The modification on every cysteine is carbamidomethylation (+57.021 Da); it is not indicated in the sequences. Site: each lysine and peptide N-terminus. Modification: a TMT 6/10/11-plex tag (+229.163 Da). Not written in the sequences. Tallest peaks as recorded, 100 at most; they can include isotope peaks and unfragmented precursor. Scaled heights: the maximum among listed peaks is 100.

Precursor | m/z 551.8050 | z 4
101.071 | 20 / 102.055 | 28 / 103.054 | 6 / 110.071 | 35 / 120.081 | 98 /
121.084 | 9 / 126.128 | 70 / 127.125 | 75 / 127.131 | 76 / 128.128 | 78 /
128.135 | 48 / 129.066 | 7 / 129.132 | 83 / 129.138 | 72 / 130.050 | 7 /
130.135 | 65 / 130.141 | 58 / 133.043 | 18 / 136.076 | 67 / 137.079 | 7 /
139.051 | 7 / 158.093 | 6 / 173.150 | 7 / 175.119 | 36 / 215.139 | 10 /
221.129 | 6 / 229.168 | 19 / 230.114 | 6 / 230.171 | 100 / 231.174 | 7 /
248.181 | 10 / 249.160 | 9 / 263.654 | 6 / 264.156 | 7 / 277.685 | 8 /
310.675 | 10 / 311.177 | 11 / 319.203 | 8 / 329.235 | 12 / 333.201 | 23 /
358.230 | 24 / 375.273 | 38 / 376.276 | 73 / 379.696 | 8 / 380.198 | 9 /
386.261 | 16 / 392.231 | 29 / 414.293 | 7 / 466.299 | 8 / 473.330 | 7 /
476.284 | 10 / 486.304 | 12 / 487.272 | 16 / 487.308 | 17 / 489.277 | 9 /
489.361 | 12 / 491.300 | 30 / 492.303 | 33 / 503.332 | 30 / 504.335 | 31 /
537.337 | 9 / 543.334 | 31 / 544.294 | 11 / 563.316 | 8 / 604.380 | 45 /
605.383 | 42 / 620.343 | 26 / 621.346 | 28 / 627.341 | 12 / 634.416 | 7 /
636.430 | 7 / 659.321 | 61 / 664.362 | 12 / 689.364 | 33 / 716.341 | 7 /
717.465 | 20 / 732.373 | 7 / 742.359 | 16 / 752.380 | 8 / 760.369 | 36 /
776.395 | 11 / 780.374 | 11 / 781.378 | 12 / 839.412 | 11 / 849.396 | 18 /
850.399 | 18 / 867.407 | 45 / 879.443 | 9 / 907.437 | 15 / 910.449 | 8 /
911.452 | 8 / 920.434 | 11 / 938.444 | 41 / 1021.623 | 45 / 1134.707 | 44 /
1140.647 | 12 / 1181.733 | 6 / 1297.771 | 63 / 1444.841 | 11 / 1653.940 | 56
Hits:
  QEGDTFYIKTSTTVR (prob. 99%)
Modifications: only the fixed ones
Mass error: +0.8 ppm
Share of listed intensity explained: 55%
Cleavages seen: 12 of 14
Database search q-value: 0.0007
Source protein: Cellular retinoic acid-binding protein 2 (CRABP2, P29373)
Position in protein: 46-60
Organism: Homo sapiens
Stretches of unproven order: T12-V14
What each peak is:
mz,ion
101.071,immonium Q
102.055,immonium E
120.081,immonium F
121.084,immonium F+i
126.128,reporter ion
127.125,reporter ion
127.131,reporter ion
128.128,reporter ion
128.135,reporter ion
129.132,reporter ion
129.138,reporter ion
130.135,reporter ion
130.141,reporter ion
136.076,immonium Y
137.079,immonium Y+i
158.093,y1-17
175.119,y1
230.171,cleaved tag
231.174,cleaved tag+i
358.230,b1
476.284,y4
487.272,b2
544.294,b3
563.316,y5
634.416,YIK internal
659.321,b4
664.362,y6
732.373,a5
742.359,b5-18
760.369,b5
879.443,a6
907.437,b6
1021.623,y7
1134.707,y8
1297.771,y9
1444.841,y10

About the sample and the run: This one is from Homo sapiens. Enzymatic digestion was performed using trypsin. Measured on Q Exactive HF-X. Where isotope peaks gave a fragment's charge, it was converted to its singly charged m/z.